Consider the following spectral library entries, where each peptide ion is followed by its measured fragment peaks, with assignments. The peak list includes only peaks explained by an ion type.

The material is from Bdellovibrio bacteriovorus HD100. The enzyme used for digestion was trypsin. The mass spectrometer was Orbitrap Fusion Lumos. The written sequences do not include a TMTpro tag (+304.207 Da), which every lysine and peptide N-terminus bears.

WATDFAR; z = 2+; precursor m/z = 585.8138
175.1187		96.4 "y1",
305.2141		44.9 "whole tag",
393.2241		100.0 "y3",
463.2987		11.9 "a1",
491.2944		18.0 "b1",
778.4047		67.2 "b4",
925.4752		14.4 "b5"
Match probability: 95%

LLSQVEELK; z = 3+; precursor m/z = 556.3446
229.1173		7.4 "int. VE",
241.0808		5.0 "int. EE-H2O",
259.0914		8.4 "int. EE",
305.2134		8.9 "whole tag",
390.3026		5.8 "a1",
418.2970		51.0 "b1",
451.3183		100.0 "y1",
531.3807		50.3 "b2",
564.4019		41.7 "y2",
600.4019		26.6 "b3-H2O",
618.4120		26.5 "b3",
675.4359		6.4 "y3-H2O",
693.4440		28.2 "y3",
718.4771		12.2 "a4",
728.4600		17.9 "b4-H2O",
746.4704		88.5 "b4",
804.4755		6.4 "y4-H2O",
822.4860		20.2 "y4",
845.5380		18.4 "b5",
974.5831		6.5 "b6",
1103.6230		4.6 "b7"
Match probability: 99%